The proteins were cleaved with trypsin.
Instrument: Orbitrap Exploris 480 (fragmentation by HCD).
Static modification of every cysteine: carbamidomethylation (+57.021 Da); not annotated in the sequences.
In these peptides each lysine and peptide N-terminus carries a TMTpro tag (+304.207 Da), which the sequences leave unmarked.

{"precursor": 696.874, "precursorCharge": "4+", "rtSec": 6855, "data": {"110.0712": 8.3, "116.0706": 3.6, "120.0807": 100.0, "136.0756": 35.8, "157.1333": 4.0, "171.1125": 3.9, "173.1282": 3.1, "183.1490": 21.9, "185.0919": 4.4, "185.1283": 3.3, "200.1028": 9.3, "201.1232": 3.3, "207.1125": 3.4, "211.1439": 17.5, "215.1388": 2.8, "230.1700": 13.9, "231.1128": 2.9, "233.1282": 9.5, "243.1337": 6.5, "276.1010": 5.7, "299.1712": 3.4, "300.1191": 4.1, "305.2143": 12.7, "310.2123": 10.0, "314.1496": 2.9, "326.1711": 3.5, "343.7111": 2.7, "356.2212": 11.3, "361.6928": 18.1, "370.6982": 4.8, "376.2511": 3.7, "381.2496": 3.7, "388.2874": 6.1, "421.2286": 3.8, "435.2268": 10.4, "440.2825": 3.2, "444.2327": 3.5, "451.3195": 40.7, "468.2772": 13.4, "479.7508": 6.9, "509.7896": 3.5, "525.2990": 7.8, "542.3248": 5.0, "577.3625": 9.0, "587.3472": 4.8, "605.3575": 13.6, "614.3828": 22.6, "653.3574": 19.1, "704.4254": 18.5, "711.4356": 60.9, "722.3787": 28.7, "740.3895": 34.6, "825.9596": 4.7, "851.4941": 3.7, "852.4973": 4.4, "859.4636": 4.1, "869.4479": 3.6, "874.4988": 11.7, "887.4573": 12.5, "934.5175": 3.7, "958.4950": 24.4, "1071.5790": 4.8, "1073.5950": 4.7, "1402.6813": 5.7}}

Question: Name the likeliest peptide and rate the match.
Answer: YGQSFALESDPIVAQYPYK (prob. 99%)

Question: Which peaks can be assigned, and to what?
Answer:
120.0807: imm F
136.0756: imm Y
157.1333: int. AL-CO
171.1125: int. VA
183.1490: int. PI-CO
185.1283: int. AL
200.1028: int. AQ
211.1439: int. PI
215.1388: int. LE-CO
243.1337: int. LE
299.1712: int. VAQ
300.1191: int. SDP
305.2143: intact tag
310.2123: int. PIV
326.1711: int. DPI
356.2212: y3++
381.2496: int. PIVA
440.2825: a1+
451.3195: y1+
468.2772: b1+
525.2990: b2+
614.3828: y2+
653.3574: b3+
711.4356: y3+
722.3787: b4-H2O+
740.3895: b4+
859.4636: a5+
869.4479: b5-H2O+
874.4988: y4+
887.4573: b5+
958.4950: b6+
1071.5790: b7+
1073.5950: y6+
1402.6813: b10+

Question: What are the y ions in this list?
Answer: y1, y2, y3, y4 and y6.

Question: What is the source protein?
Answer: Titin (TTN, Q8WZ42), residues 24330 to 24348.

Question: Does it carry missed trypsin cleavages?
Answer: None.

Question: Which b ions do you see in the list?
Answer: b1, b2, b3, b4, b5, b6, b7 and b10.